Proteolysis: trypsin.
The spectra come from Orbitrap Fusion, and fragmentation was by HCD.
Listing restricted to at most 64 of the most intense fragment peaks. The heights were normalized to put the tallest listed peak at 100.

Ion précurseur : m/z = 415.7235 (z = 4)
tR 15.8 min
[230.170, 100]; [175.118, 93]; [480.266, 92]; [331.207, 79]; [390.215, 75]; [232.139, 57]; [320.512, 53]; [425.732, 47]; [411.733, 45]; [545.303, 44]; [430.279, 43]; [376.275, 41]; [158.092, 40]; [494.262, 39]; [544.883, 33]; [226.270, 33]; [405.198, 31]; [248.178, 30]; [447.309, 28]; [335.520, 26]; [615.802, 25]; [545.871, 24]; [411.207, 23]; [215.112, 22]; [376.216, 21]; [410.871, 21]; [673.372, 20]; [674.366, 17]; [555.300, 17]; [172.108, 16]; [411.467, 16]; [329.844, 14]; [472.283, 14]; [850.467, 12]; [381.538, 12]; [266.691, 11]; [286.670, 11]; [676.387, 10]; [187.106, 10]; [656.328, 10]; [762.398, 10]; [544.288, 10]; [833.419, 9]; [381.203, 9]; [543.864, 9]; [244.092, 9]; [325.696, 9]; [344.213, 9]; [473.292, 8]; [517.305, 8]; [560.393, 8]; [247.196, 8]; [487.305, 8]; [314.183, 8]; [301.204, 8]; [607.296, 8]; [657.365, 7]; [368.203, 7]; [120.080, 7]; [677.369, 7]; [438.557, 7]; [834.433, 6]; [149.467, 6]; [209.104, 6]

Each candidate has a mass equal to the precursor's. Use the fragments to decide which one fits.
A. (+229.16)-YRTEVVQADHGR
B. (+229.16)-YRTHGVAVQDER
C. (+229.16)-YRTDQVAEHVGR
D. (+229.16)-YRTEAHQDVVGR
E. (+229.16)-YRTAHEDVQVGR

Option D. Count the b and y ions that match: 4 for A, 2 for B, 4 for C, 13 for D and 7 for E.

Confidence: 0.99
What each peak is:
y1 +R	175.12
y2 +G	232.14
y3 +V	331.21
y4 +V	430.28
y5 +D	545.30
b3^2+ +(+229.16)-YRT	325.70
b4^2+ +E	390.22
b5 +A	850.47
b5^2+	425.73
b6^2+ +H	494.26
b6^3+	329.84
b8^2+ +QD	615.80
b8^3+	410.87
y1-NH3	158.09
y2-NH3	215.11
y3-NH3	314.18
y6-NH3	656.33
b4-NH3	762.40
b8-NH3^2+	607.30
prec-NH3^4+	411.47
int AH	209.10
int QD	244.09
cleaved tag	230.17
b8^3+ isotope	411.21